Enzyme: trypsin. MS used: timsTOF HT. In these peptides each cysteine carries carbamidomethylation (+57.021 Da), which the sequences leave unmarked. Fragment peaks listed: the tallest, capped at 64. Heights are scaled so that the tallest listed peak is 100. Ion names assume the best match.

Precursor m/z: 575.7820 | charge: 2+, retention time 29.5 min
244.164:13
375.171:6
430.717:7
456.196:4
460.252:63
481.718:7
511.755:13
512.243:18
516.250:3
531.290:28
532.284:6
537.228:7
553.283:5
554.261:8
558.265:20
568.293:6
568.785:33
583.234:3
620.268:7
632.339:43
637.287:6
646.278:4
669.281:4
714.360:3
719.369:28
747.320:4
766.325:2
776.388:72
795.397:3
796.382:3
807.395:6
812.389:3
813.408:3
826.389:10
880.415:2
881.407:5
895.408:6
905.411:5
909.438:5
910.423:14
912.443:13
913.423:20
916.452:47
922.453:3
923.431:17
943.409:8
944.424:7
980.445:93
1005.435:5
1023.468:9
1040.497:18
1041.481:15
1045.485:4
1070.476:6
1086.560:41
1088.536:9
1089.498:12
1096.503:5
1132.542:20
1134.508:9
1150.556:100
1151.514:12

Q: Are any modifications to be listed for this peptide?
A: Yes, the peptide is modified: oxidation on M4.

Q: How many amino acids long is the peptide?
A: 12 amino acid residues.

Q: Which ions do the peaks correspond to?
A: y4+ 460.252, y5+ 531.290, y6+ 632.339, y7+ 719.369, y8+ 776.388, y9+ 923.431, y10+ 980.445, b4+ 375.171, b7+ 620.268, y9-H2O+ 905.411, y10-CH4SO+ 916.452, y10-H2O++ 481.718, b11-CH4SO+ 912.443, p+ 1150.556

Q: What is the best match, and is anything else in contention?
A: AVGM[Oxidation]GSTAPTSR
Chance of being right: 99%